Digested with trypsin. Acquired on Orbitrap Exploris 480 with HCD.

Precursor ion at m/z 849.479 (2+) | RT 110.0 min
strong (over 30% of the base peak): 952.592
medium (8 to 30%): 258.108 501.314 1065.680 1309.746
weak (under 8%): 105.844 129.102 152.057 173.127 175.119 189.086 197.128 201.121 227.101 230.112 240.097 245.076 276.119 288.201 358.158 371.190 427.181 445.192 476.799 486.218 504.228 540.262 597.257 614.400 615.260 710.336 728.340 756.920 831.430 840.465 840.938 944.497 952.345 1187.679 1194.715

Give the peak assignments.
173.127 is internal SI-CO, 175.119 is y1, 189.086 is b2, 201.121 is internal SI, 245.076 is internal DE, 258.108 is b3-H2O, 276.119 is b3, 288.201 is y2, 358.158 is internal IDE, 371.190 is b4-H2O, 445.192 is internal SIDE, 476.799 is y8++, 486.218 is b5-H2O, 501.314 is y4, 504.228 is b5, 614.400 is y5, 615.260 is b6-H2O, 728.340 is b7-H2O, 840.465 is p-H2O++, 952.592 is y8, 1065.680 is y9, 1194.715 is y10, 1309.746 is y11

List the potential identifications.
#1 STSIDELPQLINVLR - 99%

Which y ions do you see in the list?
y1, y2, y4, y5, y8, y9, y10 and y11.

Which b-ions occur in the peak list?
b2, b3 and b5.

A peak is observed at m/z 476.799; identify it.
At m/z 476.799 the ion is y8++, which denotes the last 8 residues (PQLINVLR), charge 2+.

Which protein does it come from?
Sugar transferase (DWZ32_11630, A0AB37MBM5, Bacteroides intestinalis), residues 90 to 104.